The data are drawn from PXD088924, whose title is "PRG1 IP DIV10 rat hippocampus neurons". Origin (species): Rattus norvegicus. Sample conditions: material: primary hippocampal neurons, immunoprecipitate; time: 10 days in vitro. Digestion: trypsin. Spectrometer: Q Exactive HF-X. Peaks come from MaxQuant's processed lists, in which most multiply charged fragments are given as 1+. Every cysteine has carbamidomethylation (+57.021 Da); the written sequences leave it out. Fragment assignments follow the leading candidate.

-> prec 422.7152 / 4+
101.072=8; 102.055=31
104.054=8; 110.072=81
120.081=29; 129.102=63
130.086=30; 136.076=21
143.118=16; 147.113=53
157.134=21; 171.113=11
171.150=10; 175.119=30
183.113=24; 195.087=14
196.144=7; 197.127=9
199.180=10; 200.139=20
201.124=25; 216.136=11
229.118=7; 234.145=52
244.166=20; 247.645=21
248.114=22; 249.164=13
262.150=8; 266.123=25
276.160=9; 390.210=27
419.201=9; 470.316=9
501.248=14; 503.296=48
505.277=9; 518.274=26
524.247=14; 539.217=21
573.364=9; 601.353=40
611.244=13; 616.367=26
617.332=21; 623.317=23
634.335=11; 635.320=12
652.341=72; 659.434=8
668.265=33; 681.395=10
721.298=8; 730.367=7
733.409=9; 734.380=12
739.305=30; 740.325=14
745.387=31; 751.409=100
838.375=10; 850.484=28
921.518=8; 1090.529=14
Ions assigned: y1 +K = 147.113, y2 +S = 234.145, y4 +RD = 505.277, y5 +F = 652.341, y6 +V = 751.409, y7 +V = 850.484, y8 +A = 921.518, b9 = 838.375, y1-NH3 = 130.086, y2-H2O = 216.136, y5-H2O = 634.335, y5-NH3 = 635.320, y6-H2O = 733.409, y6-NH3 = 734.380, a2 = 129.102, a3 = 200.139, AV-CO internal = 143.118, AV internal = 171.113, HG internal = 195.087, GAH internal = 266.123, VFRD internal = 518.274, immonium E = 102.055, immonium H = 110.072, immonium F = 120.081
Ranked matches:
1. VGAHGSEEAVVFRDSK [good]
PTMs: none
Bonds covered: 7 of 15
From protein: Cytoskeleton-associated protein 4 (Ckap4, D3ZH41)
Species: Rattus norvegicus
Measured neutral mass: 1686.832 Da
Residues the ladder does not order: V1-E8, R13-D14